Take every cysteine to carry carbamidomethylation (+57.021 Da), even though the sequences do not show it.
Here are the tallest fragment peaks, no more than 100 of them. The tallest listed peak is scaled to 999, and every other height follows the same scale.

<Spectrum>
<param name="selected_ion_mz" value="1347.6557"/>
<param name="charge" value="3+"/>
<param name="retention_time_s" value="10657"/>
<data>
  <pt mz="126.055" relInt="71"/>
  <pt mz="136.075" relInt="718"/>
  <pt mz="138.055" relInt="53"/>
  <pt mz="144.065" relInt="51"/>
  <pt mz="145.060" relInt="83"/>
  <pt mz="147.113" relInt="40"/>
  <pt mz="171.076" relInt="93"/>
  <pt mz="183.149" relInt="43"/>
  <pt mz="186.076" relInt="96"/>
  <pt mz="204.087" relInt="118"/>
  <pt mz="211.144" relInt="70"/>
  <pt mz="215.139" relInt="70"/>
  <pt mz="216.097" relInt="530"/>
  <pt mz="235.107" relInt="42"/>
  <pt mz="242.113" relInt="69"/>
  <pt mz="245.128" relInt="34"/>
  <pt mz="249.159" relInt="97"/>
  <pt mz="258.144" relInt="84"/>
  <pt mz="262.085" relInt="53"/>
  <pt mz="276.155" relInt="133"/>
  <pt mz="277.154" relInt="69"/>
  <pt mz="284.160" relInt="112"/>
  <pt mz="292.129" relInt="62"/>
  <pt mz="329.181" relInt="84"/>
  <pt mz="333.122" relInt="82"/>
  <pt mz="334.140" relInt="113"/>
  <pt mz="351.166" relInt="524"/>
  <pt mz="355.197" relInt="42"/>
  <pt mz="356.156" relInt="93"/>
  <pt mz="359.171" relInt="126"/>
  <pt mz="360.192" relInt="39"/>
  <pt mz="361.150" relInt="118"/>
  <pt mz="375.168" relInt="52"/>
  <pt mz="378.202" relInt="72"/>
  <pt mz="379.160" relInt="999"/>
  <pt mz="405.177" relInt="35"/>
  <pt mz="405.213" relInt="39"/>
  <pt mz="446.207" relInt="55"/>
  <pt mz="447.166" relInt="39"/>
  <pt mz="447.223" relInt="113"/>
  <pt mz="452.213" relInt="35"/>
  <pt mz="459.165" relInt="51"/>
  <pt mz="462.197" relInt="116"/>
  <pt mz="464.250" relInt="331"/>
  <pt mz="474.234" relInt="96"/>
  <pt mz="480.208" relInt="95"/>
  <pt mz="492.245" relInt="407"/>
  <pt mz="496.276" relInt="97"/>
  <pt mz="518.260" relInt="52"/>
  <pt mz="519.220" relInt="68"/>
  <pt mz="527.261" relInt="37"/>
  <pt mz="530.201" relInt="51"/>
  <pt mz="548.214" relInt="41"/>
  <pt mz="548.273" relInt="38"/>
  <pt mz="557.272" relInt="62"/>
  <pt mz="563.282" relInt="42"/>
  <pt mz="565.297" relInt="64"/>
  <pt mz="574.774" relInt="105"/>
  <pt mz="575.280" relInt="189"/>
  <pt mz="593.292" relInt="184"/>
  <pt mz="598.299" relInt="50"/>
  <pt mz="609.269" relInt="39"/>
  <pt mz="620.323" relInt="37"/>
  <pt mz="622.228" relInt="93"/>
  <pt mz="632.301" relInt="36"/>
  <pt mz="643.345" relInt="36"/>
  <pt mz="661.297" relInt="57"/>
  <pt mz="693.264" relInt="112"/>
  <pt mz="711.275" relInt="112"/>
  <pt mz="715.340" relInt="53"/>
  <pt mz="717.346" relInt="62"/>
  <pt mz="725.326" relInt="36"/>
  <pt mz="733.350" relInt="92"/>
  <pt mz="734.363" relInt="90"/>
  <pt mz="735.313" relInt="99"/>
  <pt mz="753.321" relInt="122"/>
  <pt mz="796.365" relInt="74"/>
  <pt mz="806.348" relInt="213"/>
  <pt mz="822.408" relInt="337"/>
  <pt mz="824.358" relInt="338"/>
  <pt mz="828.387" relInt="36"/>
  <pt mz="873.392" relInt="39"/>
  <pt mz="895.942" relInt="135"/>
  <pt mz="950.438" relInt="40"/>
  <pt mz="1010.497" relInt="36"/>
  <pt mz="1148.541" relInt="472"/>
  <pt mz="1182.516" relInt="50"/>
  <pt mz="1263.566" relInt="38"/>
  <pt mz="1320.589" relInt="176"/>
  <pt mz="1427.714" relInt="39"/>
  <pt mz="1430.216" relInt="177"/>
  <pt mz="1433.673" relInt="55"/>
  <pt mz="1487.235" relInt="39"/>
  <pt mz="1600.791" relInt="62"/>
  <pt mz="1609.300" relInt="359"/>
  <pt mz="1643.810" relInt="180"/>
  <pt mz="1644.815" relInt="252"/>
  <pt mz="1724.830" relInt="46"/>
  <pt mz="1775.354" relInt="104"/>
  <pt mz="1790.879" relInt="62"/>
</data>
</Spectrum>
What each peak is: {"y1 +K": 147.113, "y2 +E": 276.155, "y5 +KTD": 620.323, "y6 +N": 734.363, "y8 +SE": 950.438, "y10 +PT": 1148.541, "y10²⁺": 574.774, "y11 +D": 1263.566, "y12 +G": 1320.589, "y13 +L": 1433.673, "y13²⁺": 717.346, "y15 +PL": 1643.810, "y15²⁺": 822.408, "y16 +F": 1790.879, "y16²⁺": 895.942, "y27²⁺": 1430.216, "y28²⁺ +N": 1487.235, "y30²⁺ +PF": 1609.300, "y31²⁺ +A": 1644.815, "y32²⁺ +C": 1724.830, "b2 +SG": 145.060, "b3 +A": 216.097, "b4 +Y": 379.160, "b5 +I": 492.245, "b6 +T": 593.292, "b7 +C": 753.321, "b8 +A": 824.358, "b11 +PFN": 1182.516, "b34²⁺": 1775.354, "y2-H2O": 258.144, "y6-NH3²⁺": 359.171, "y30-NH3²⁺": 1600.791, "b4-H2O": 361.150, "b5-H2O": 474.234, "b6-H2O": 575.280, "b7-H2O": 735.313, "b8-H2O": 806.348, "a4": 351.166, "a5": 464.250, "a6": 565.297, "a7": 725.326, "a8": 796.365, "PL-CO internal": 183.149, "PL internal": 211.144, "IT internal": 215.139, "AY internal": 235.107, "PF internal": 245.128, "YI-CO internal": 249.159, "TC internal": 262.085, "YI internal": 277.154, "GAY internal": 292.129, "TNI internal": 329.181, "TCA internal": 333.122, "YIT-H2O internal": 360.192, "ITC internal": 375.168, "YIT internal": 378.202, "GAYI internal": 405.213, "ITCA internal": 446.207, "PLLGD internal": 496.276, "PFNPA internal": 527.261, "PFNPAA internal": 598.299, "immonium Y": 136.075}
Candidate: SGAYITCAPFNPAATESIATNIFPLLGDPTSENKTDEK
ID confidence: firm
Modified residues: only the fixed ones
Elemental formula: C177H274N44O62S
Monoisotopic mass: 4039.9361 Da
Matched intensity: 79%
Bond coverage: 21 of 37
Protein: Reticulon-4 (RTN4, Q9NQC3)
Organism: Homo sapiens
Order not shown by the fragments: S1-G2, P9-F10, P12-I22, P24-L25, P29-T30, S31-E32, T35-D36

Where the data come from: Organism: Homo sapiens. Recorded for this sample: method: strong cation exchange fractionation; extract: strong cation exchange peptide fraction; fraction: SCX fraction 4. Proteins were cut into peptides with trypsin. The peptide ions were fragmented by HCD.